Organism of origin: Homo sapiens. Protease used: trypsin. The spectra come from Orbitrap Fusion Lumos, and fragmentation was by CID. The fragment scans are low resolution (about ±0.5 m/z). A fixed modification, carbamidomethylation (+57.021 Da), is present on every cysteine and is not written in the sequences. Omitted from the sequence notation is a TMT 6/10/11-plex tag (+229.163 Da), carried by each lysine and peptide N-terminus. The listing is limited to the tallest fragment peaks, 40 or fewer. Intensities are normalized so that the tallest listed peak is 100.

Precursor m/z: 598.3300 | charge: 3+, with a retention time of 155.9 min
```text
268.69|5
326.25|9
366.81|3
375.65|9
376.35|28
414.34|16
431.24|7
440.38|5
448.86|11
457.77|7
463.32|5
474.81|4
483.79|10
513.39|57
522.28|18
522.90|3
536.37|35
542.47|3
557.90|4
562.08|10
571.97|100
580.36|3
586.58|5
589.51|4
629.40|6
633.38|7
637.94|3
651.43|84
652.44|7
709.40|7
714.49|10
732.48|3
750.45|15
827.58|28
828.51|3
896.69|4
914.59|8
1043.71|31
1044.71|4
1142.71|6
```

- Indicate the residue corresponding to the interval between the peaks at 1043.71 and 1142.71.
  The spacing of 99.00 matches valine (V), whose residue mass is 99.07.

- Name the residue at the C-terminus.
  Lysine, i.e. K.

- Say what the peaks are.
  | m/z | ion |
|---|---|
| 376.35 | y1 |
| 536.37 | y2 |
| 268.69 | y2^2 |
| 651.43 | y3 |
| 326.25 | y3^2 |
| 750.45 | y4 |
| 375.65 | y4^2 |
| 440.38 | y5^2 |
| 483.79 | y6^2 |
| 714.49 | b4 |
| 827.58 | b5 |
| 414.34 | b5^2 |
| 914.59 | b6 |
| 457.77 | b6^2 |
| 1043.71 | b7 |
| 522.28 | b7^2 |
| 1142.71 | b8 |
| 571.97 | b8^2 |
| 629.40 | b9^2 |
| 709.40 | b10^2 |
| 633.38 | y3-H2O |
| 732.48 | y4-H2O |
| 431.24 | y5-H2O^2 |
| 474.81 | y6-H2O^2 |
| 896.69 | b6-H2O |
| 448.86 | b6-H2O^2 |
| 513.39 | b7-H2O^2 |
| 652.44 | y3+i |
| 828.51 | b5+i |
| 1044.71 | b7+i |

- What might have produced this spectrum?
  {"LIEEISEVDCK": "99%"}

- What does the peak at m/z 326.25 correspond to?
  m/z 326.25 is assigned as y3^2, that is, the last 3 residues (DCK), charge 2+.

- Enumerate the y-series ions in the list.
  y1, y2, y3, y4, y5 and y6.

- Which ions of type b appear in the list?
  b4, b5, b6, b7, b8, b9 and b10.

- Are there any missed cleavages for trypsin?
  Missed cleavages: none.